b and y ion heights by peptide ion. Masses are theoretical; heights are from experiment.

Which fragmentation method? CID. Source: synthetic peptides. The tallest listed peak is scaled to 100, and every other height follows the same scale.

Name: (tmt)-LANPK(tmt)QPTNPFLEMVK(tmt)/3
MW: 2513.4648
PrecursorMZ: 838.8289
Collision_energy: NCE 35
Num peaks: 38
343.25 10 b1
376.28 64 y1
414.29 9 b2
424.76 1 y5^2
475.34 15 y2
491.83 13 b5^2
528.33 19 b3
546.82 7 y7^2
555.86 44 b6^2
603.84 1 y8^2
604.38 3 b7^2
606.38 24 y3
654.91 20 b8^2
702.89 19 y10^2
711.93 100 b9^2
735.43 51 y4
760.45 31 b10^2
848.51 17 y5
890.53 23 b12^2
945.55 2 y12^2
955.05 29 b13^2
982.64 6 b5
994.08 36 y13^2
995.58 13 y6
1020.57 12 b14^2
1051.10 9 y14^2
1070.11 9 b15^2
1086.62 12 y15^2
1092.63 47 y7
1110.70 15 b6
1206.68 8 y8
1207.76 5 b7
1307.72 2 y9
1308.80 3 b8
1404.78 21 y10
1422.85 5 b9
1519.90 26 b10
1532.83 2 y11

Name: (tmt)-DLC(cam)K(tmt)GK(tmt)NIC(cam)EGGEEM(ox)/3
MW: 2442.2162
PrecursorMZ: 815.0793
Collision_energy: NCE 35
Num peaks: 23
345.20 50 b1
458.28 6 b2
488.29 15 b4^2
516.80 3 b5^2
538.18 9 y5
618.31 9 b3
667.22 3 y6
695.43 29 b6^2
752.45 100 b7^2
827.25 6 y7
889.01 24 b9^2
913.46 6 y12^2
940.34 3 y8
953.53 59 b10^2
975.57 6 b4
982.04 24 b11^2
993.48 9 y13^2
1010.55 24 b12^2
1032.59 9 b5
1050.02 44 y14^2
1054.38 3 y9
1075.07 100 b13^2
1139.59 88 b14^2

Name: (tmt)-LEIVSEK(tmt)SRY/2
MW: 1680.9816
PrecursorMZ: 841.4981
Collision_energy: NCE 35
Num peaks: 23
338.18 2 y2
343.25 21 b1
425.21 4 y3
472.30 58 b2
499.78 1 y6^2
549.31 2 y7^2
585.38 36 b3
605.85 20 y8^2
629.39 10 b7^2
670.37 7 y9^2
672.91 10 b8^2
684.45 33 b4
750.96 100 b9^2
771.48 11 b5
782.47 47 y4
900.52 23 b6
911.51 10 y5
998.55 48 y6
1097.62 43 y7
1210.70 43 y8
1257.78 5 b7
1339.74 36 y9
1344.81 4 b8

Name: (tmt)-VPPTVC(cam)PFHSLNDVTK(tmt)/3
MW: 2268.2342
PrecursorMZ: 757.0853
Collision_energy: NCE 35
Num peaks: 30
329.24 24 b1
376.28 11 y1
403.23 1 y5^2
477.32 17 y2
571.82 13 y8^2
576.39 25 y3
624.39 4 b4
632.84 26 b9^2
676.36 24 b10^2
691.42 14 y4
693.88 14 y10^2
723.46 27 b5
732.90 9 b11^2
773.90 3 y11^2
789.92 10 b12^2
805.46 22 y5
823.43 1 y12^2
847.43 29 b13^2
873.96 1 y13^2
883.49 22 b6
896.97 13 b14^2
918.55 15 y6
922.48 4 y14^2
947.49 3 b15^2
971.01 100 y15^2
1005.58 34 y7
1127.61 14 b8
1142.64 5 y8
1264.67 2 b9
1386.76 3 y10

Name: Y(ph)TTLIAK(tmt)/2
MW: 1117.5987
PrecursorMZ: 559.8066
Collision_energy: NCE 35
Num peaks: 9
345.08 8 b2
376.28 43 y1
387.77 3 y5^2
446.13 14 b3
447.31 100 y2
672.30 61 b5
673.48 28 y4
743.34 15 b6
774.53 5 y5

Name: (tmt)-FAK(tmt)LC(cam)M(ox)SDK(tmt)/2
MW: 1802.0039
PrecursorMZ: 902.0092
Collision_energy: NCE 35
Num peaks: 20
376.28 90 y1
377.24 10 b1
448.28 3 b2
491.30 3 y2
499.75 1 y6^2
578.33 5 y3
613.35 2 b6^2
678.38 2 y7^2
713.89 6 y8^2
714.38 32 b8^2
725.37 3 y4
805.53 17 b3
885.40 13 y5
918.62 15 b4
998.48 5 y6
1078.65 5 b5
1312.72 3 b7
1355.74 5 y7
1426.78 14 y8
1427.74 100 b8

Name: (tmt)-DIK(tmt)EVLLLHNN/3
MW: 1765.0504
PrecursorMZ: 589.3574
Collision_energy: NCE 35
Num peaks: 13
247.10 2 y2
345.20 22 b1
384.16 7 y3
458.28 14 b2
472.79 4 b4^2
476.27 7 y8^2
497.25 2 y4
522.33 10 b5^2
578.87 24 b6^2
635.41 78 b7^2
691.95 100 b8^2
711.44 3 y10^2
760.48 12 b9^2

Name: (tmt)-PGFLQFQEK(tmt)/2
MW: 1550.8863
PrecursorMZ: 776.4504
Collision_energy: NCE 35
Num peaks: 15
327.22 1 b1
376.28 65 y1
384.24 30 b2
505.32 43 y2
531.31 100 b3
633.38 42 y3
644.40 87 b4
780.45 16 y4
908.50 83 y5
919.52 48 b6
1021.59 91 y6
1047.58 44 b7
1168.66 24 y7
1176.63 71 b8
1225.68 29 y8